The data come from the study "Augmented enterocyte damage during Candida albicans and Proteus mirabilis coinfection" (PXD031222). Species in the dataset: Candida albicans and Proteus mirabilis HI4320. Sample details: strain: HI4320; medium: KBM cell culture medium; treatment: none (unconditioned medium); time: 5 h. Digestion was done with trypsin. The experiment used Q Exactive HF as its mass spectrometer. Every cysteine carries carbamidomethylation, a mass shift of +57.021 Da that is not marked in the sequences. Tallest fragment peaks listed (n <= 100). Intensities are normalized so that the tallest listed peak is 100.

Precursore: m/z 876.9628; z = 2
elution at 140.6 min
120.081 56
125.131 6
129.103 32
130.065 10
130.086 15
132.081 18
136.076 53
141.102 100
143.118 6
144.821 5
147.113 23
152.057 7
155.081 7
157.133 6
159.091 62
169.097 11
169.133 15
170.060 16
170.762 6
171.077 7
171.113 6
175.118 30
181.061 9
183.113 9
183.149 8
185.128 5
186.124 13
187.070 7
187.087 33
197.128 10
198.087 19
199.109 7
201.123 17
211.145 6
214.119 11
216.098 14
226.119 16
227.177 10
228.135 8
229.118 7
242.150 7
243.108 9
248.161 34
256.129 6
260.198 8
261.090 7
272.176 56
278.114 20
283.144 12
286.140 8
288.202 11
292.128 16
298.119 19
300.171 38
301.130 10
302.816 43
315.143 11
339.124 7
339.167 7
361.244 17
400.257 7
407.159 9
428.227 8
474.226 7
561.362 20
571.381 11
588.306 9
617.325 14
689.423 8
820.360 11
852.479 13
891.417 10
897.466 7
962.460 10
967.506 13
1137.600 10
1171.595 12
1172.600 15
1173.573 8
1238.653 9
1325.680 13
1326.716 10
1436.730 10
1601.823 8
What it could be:
  LWQSTGLDYQSLITK - 95%
Mods: none | Chemical formula: C80H125N19O25 | Calculated monoisotopic mass: 1751.9094 Da | Matched intensity: 35% | Cleavages seen: 11 of 14 | Protein match: D-alanine--D-alanine ligase (ddl, B4ETX3) | Species: Proteus mirabilis | Order not shown by the fragments: L1-W2, G6-L7, S11-L12
Assignments: 147.113 -> y1; 248.161 -> y2; 361.244 -> y3; 561.362 -> y5; 689.423 -> y6; 852.479 -> y7; 967.506 -> y8; 1137.600 -> y10; 1238.653 -> y11; 1325.680 -> y12; 300.171 -> b2; 428.227 -> b3; 129.103 -> y1-H2O; 130.086 -> y1-NH3; 1436.730 -> y13-NH3; 272.176 -> a2; 286.140 -> internal-GLD; 407.159 -> internal-DYQ; 136.076 -> imm(Y); 159.091 -> imm(W)